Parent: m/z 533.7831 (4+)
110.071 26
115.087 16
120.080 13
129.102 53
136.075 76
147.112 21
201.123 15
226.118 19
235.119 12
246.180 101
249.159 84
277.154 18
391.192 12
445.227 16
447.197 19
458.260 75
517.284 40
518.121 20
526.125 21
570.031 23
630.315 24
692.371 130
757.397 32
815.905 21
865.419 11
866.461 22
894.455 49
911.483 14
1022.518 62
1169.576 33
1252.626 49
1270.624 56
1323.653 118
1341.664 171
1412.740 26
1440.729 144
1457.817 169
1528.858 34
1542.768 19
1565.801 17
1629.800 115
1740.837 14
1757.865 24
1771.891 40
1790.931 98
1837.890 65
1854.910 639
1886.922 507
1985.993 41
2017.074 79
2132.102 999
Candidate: DLRPQFHQFTAVPHPDVK
Est. probability: 0.99
PTMs: none
Calculated mass: 2131.0963 Da
Precursor error: +3.3 ppm
Matched intensity: 64%
Bonds covered: 12 of 17
From protein: Serine/threonine-protein phosphatase (PPP5C, F1N719)
Order not fixed by the main ion series: L2-F6, P13-H14
Explained peaks: 2132.102 parent; 1886.922 b16; 1341.664 b11; 1440.729 b12; 692.371 y6; 1323.653 b11-H2O; 246.180 y2; 2017.074 y17; 458.260 y4; 1022.518 b8; 1270.624 b10; 129.102 y1-H2O; 1252.626 b10-H2O; 894.455 b7; 1985.993 b17; 1771.891 b15; 1169.576 b9; 757.397 b6; 110.071 imm. H; 1412.740 a12; 866.461 a7; 147.112 y1; 447.197 int. PHPD; 201.123 a2; 120.080 imm. F
Another precursor seems to contribute: YLPQSYLIHEHM(+15.99)VITDR/4 at m/z 533.52, with 277.154 b2; 391.192 y3; 1542.768 y12; 1629.800 y13; 1757.865 y14; 1854.910 y15

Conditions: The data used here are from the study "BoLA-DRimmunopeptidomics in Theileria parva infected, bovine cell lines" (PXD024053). The sample derives from Bos taurus. These peptides were analyzed without prior protease digestion.